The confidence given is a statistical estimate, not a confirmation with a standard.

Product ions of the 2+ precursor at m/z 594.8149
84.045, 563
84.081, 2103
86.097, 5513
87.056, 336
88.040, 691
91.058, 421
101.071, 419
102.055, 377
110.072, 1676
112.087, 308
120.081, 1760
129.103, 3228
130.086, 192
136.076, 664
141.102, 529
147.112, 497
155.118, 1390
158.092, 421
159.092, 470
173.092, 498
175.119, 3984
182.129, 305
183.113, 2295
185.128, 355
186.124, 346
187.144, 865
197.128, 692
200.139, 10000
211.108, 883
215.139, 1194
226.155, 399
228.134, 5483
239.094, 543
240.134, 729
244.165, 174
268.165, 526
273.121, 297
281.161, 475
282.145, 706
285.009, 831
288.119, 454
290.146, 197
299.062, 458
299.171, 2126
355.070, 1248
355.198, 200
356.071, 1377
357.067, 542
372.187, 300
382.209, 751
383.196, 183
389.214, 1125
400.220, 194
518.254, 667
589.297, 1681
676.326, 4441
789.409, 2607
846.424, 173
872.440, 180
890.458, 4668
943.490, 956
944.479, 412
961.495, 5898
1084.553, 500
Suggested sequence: NLATLSAEVDR
Chance of being right: 99%
Elemental formula: C49H85N15O19 | Calculated monoisotopic mass: 1187.6146 Da | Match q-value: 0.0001 | Source protein: Apple domain-containing protein (DPMN_062230, A0A9D4C9F4) | Precursor neutral mass: 1187.615 Da
Marked peaks:
84.045, 563 [imm E-H2O]
84.081, 2103 [unassigned]
86.097, 5513 [imm L/I]
87.056, 336 [a1]
88.040, 691 [imm D]
91.058, 421 [unassigned]
101.071, 419 [unassigned]
102.055, 377 [imm E]
110.072, 1676 [unassigned]
112.087, 308 [imm R-NH3]
120.081, 1760 [unassigned]
129.103, 3228 [unassigned]
130.086, 192 [unassigned]
136.076, 664 [unassigned]
141.102, 529 [unassigned]
147.112, 497 [unassigned]
155.118, 1390 [unassigned]
158.092, 421 [y1-NH3]
159.092, 470 [unassigned]
173.092, 498 [internal AT]
175.119, 3984 [y1]
182.129, 305 [unassigned]
183.113, 2295 [unassigned]
185.128, 355 [internal LA]
186.124, 346 [unassigned]
187.144, 865 [internal TL-CO]
197.128, 692 [internal TL-H2O]
200.139, 10000 [a2]
211.108, 883 [b2-NH3]
215.139, 1194 [internal TL]
226.155, 399 [unassigned]
228.134, 5483 [b2]
239.094, 543 [unassigned]
240.134, 729 [unassigned]
244.165, 174 [unassigned]
268.165, 526 [unassigned]
273.121, 297 [y2-NH3]
281.161, 475 [b3-H2O]
282.145, 706 [b3-NH3]
285.009, 831 [unassigned]
288.119, 454 [internal SAE]
290.146, 197 [y2]
299.062, 458 [unassigned]
299.171, 2126 [b3]
355.070, 1248 [unassigned]
355.198, 200 [unassigned]
356.071, 1377 [unassigned]
357.067, 542 [unassigned]
372.187, 300 [y3-NH3]
382.209, 751 [b4-H2O]
383.196, 183 [b4-NH3]
389.214, 1125 [y3]
400.220, 194 [b4]
518.254, 667 [y4]
589.297, 1681 [y5]
676.326, 4441 [y6]
789.409, 2607 [y7]
846.424, 173 [unassigned]
872.440, 180 [y8-H2O]
890.458, 4668 [y8]
943.490, 956 [y9-H2O]
944.479, 412 [unassigned]
961.495, 5898 [y9]
1084.553, 500 [unassigned]

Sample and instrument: This sample is of Dreissena polymorpha origin. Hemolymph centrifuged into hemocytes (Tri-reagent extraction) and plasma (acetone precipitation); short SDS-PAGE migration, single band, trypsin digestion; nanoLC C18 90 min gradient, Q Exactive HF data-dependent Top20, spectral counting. Proteolysis: trypsin. Acquisition instrument: Q Exactive HF.